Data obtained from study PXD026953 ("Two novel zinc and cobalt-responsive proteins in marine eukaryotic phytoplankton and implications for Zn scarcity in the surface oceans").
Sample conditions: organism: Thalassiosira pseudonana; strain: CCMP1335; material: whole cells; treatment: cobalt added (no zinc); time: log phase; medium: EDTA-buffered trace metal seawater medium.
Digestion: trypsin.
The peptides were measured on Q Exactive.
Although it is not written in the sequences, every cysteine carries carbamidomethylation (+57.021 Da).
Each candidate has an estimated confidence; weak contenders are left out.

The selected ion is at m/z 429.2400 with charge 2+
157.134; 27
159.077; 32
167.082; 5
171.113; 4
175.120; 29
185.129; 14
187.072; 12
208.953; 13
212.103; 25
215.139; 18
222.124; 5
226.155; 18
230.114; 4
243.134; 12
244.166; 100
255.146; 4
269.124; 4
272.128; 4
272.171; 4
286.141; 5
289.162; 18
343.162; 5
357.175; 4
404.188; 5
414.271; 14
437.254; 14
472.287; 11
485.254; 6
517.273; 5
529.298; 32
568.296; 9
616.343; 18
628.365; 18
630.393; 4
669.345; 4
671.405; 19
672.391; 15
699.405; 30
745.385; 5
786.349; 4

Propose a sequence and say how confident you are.
GTAVDGLPK, very strong, 99%

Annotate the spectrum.
244.166 [y2]; 414.271 [y4]; 529.298 [y5]; 628.365 [y6]; 699.405 [y7]; 159.077 [b2]; 230.114 [b3]; 226.155 [y2-H2O]; 212.103 [b3-H2O]; 171.113 [internal AV]; 286.141 [internal AVD]; 343.162 [internal AVDG]

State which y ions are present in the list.
y2, y4, y5, y6 and y7.

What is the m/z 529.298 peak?
Assignment for m/z 529.298: y5, i.e. the last 5 residues (DGLPK), charge 1+.

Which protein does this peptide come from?
Uncharacterized protein (THAPSDRAFT_24669, B8CBG3, Thalassiosira pseudonana), residues 237 to 245.

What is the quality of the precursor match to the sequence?
The calculated m/z equals 429.2400; accordingly, the error equals 0.0 ppm.